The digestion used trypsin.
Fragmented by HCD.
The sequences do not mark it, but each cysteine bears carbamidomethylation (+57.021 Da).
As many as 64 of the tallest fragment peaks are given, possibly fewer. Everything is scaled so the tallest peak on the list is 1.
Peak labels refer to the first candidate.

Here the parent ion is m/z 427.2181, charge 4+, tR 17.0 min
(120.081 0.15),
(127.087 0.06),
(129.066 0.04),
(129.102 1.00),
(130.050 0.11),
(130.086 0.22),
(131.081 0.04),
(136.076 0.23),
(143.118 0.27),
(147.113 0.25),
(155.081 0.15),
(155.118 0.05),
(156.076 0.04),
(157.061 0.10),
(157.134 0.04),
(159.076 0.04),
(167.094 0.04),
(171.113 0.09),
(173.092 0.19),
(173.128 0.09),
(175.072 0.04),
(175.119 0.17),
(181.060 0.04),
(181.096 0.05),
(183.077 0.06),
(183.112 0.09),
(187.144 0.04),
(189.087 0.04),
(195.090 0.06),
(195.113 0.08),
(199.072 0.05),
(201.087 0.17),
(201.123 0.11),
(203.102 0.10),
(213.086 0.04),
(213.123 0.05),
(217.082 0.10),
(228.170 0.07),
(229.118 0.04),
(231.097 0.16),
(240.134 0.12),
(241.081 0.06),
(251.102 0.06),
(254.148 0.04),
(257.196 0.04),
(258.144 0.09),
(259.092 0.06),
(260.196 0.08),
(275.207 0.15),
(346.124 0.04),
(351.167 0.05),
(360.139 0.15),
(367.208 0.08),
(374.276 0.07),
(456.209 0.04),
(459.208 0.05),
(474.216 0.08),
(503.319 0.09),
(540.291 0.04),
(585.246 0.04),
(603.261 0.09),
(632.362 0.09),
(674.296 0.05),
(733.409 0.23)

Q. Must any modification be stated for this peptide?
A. No, there is none to report.

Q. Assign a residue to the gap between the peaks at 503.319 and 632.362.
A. Measured gap 129.043 versus residue mass 129.043: a match to glutamate (E).

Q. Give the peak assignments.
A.
  147.11 y1 +K
  275.21 y2 +K
  374.28 y3 +V
  503.32 y4 +E
  632.36 y5 +E
  733.41 y6 +T
  367.21 y6++
  258.14 b2 +KE
  173.09 b3++ +S
  474.22 b4 +E
  603.26 b5 +E
  674.30 b6 +A
  129.10 y1-H2O
  130.09 y1-NH3
  257.20 y2-H2O
  240.13 b2-H2O
  456.21 b4-H2O
  585.25 b5-H2O
  346.12 internal-ESE
  360.14 internal-TEE
  459.21 internal-VTEE

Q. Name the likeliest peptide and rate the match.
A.
* KESEEAEAVTEEVKK (confidence 99%)

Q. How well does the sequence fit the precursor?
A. A theoretical m/z of 427.2177 puts the error at +0.9 ppm.

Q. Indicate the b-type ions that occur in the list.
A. b2, b3, b4, b5 and b6.

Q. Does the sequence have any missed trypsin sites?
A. Yes, 2; the enzyme did not cut after K1 and K14.